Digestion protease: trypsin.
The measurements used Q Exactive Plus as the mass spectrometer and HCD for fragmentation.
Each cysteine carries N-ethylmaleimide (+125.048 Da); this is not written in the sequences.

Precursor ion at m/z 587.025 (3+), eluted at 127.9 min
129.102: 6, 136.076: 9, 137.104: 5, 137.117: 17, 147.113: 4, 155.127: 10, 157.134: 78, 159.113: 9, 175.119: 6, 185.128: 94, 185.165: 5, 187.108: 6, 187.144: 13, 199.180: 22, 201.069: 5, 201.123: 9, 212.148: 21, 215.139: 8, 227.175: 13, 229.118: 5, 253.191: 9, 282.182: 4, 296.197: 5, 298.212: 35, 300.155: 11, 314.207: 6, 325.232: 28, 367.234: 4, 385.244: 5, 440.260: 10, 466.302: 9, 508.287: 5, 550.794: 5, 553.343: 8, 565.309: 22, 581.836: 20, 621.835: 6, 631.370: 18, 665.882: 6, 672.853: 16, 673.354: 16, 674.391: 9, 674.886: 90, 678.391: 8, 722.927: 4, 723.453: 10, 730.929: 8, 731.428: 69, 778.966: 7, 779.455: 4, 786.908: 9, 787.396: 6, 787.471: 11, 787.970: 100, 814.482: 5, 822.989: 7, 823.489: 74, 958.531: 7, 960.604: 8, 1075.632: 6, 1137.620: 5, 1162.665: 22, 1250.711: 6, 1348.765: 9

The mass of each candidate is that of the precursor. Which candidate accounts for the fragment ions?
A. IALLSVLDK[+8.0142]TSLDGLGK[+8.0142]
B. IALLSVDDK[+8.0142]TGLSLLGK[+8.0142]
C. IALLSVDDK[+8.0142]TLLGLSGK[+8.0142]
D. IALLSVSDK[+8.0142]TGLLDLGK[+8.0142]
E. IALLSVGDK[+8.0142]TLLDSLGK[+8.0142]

IALLSVSDK[+8.0142]TGLLDLGK[+8.0142] (D). For the b and y ions, the match counts are 13 for A, 13 for B, 13 for C, 18 for D and 14 for E.

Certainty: 99%
What each peak is: 137.117 -> y1-18 | 155.127 -> y1 | 157.134 -> a2 | 159.113 -> SV-28 internal | 185.128 -> b2 | 187.108 -> SV internal | 199.180 -> LL-28 internal | 201.123 -> LS internal | 212.148 -> y2 | 227.175 -> LL internal | 229.118 -> LD internal | 296.197 -> LLS-18 internal | 298.212 -> b3 | 314.207 -> LLS internal | 325.232 -> y3 | 385.244 -> ALLS internal | 440.260 -> y4 | 553.343 -> y5 | 581.836 -> y11^2+ | 631.370 -> y12^2+ | 665.882 -> y13-18^2+ | 674.886 -> y13^2+ | 723.453 -> y7 | 731.428 -> y14^2+ | 778.966 -> y15-18^2+ | 779.455 -> y15-17^2+ | 787.970 -> y15^2+ | 814.482 -> y16-18^2+ | 823.489 -> y16^2+ | 960.604 -> y9 | 1075.632 -> y10 | 1162.665 -> y11 | 1348.765 -> y13